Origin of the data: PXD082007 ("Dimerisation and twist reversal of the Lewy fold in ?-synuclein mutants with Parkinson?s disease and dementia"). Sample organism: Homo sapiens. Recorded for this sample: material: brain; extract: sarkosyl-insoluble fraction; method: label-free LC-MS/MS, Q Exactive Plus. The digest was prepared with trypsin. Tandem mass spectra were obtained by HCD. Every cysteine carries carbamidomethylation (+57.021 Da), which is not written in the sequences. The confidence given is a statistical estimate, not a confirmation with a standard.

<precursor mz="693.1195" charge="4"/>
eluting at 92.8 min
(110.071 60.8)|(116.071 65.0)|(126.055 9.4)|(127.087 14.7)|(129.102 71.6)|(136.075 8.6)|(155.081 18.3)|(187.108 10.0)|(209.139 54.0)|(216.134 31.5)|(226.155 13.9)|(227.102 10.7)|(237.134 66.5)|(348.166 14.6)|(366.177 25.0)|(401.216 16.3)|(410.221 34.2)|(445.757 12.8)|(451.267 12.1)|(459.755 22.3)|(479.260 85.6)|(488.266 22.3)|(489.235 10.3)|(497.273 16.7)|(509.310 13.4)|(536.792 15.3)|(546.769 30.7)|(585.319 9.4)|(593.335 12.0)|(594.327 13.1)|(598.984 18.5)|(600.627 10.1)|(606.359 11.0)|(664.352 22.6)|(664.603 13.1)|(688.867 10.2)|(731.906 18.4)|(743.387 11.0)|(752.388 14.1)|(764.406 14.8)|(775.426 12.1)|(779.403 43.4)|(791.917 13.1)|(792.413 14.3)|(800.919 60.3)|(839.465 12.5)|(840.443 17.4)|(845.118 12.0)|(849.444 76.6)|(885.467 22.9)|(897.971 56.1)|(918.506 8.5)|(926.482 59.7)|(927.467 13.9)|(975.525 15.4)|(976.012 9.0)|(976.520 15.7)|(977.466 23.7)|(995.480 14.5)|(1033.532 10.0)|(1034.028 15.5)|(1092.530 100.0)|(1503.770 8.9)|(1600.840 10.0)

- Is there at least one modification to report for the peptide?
  Nope.

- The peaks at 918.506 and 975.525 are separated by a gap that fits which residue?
  Gap 57.019: glycine (G), residue mass 57.021.

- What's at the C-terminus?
  P, proline.

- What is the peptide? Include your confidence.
  HVEIPKDVGPPPPVSKPSEPRPSPEP (very strong)

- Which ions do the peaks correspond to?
  Imm-H at 110.071, y1 at 116.071, internal-GP-CO at 127.087, internal-GP at 155.081, internal-VS at 187.108, a2 at 209.139, internal-SK at 216.134, internal-PK at 226.155, y2-H2O at 227.102, b2 at 237.134, b3-H2O at 348.166, b3 at 366.177, b7-H2O^2+ at 401.216, b7^2+ at 410.221, a4 at 451.267, b8^2+ at 459.755, b4 at 479.260, b9^2+ at 488.266, y9-H2O^2+ at 489.235, internal-PKDVG at 497.273, internal-PPVSK at 509.310, b10^2+ at 536.792, y10^2+ at 546.769, b11^2+ at 585.319, internal-PKDVGP at 594.327, y17^3+ at 598.984, internal-PPPVSK at 606.359, b19^3+ at 664.352, parent-NH3^4+ at 688.867, b14^2+ at 731.906, y14-H2O^2+ at 743.387, y14^2+ at 752.388, y22^3+ at 764.406, b15^2+ at 775.426, y7 at 779.403, y15-H2O^2+ at 791.917, y15-NH3^2+ at 792.413, y15^2+ at 800.919, b16^2+ at 839.465, y16-H2O^2+ at 840.443, y24^3+ at 845.118, y16^2+ at 849.444, b25^3+ at 885.467, y17^2+ at 897.971, b8 at 918.506, y18^2+ at 926.482, b9 at 975.525, y19^2+ at 976.012, y19^2+ 13C at 976.520, y9-H2O at 977.466, y9 at 995.480, y20^2+ at 1033.532, y20^2+ 13C at 1034.028, y10 at 1092.530, y14 at 1503.770, y15 at 1600.840

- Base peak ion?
  The peak at m/z 1092.530 is assigned to y10, which represents the last 10 residues (PSEPRPSPEP), charge 1+.

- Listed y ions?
  y1, y7, y9, y10, y14, y15, y16, y17, y18, y19, y20, y22 and y24.

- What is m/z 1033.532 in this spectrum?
  The peak at m/z 1033.532 is y20^2+: the last 20 residues (DVGPPPPVSKPSEPRPSPEP), charge 2+.